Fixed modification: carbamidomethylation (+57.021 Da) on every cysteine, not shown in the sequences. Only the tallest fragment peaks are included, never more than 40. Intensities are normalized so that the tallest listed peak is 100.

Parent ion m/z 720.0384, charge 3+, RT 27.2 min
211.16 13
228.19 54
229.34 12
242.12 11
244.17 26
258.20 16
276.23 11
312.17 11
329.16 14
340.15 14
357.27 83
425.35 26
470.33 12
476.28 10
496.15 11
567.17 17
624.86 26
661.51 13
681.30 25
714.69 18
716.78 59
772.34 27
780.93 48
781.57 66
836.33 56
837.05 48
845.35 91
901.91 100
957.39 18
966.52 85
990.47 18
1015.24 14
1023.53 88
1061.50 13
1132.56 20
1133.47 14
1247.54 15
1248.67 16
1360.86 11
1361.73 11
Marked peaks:
y17 2+ 901.91
y16 2+ 845.35
b3 357.27
y14 2+ 716.78
b2 228.19
y15 2+ 780.93
y13 2+ 681.30
y11 1132.56
y9 990.47
y11 2+ 567.17
y2-H2O 258.20
y12 1247.54
a3 329.16
y11 M+1 1133.47
b3-NH3 340.15
y10 1061.50
y6 661.51
b2-NH3 211.16
b4 470.33
y13 M+1 1361.73
y2 276.23
y13 1360.86
y4 476.28
ID: INELQEALDAANSKNASLEK - almost certain
Modified residues: none | Error: +0.9 ppm | Cleavages seen: 13 of 19 | Protein: Myosin-4 (unc-54, P02566) | Protein positions: 1406-1425 | Species: Caenorhabditis elegans | Neutral mass: 2157.093 Da

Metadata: The material is from Caenorhabditis elegans. Conditions of this sample: strain: N2; genotype: wild type; material: whole worms; time: young adult; extract: amyloid enrichment (water-recovered, NaCl-precipitated insoluble fraction). Proteolysis: trypsin. Fragmentation was carried out by HCD, with Orbitrap Fusion Lumos as the instrument. Expect fragment mass errors of up to 0.5 m/z.